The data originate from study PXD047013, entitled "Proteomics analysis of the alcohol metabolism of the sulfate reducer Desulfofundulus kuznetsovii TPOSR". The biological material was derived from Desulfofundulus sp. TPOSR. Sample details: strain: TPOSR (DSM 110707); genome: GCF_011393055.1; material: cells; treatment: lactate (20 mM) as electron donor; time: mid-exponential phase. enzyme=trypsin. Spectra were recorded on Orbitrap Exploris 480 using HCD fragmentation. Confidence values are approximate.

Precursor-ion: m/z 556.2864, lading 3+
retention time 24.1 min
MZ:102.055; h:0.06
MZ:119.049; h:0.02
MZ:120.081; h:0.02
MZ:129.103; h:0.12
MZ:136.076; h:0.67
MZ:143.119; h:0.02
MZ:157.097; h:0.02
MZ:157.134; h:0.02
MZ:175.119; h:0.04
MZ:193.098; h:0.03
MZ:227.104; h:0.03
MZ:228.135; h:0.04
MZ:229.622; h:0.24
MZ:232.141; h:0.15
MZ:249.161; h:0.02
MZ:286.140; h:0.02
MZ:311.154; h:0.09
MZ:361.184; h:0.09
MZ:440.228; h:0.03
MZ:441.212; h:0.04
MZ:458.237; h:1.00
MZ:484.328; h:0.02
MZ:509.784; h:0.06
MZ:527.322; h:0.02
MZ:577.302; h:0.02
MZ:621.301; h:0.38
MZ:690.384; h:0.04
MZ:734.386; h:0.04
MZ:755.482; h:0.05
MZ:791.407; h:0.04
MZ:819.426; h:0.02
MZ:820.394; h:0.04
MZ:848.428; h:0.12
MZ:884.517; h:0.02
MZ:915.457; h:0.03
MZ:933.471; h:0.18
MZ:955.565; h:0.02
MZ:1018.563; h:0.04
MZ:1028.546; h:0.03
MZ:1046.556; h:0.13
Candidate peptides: no reliable match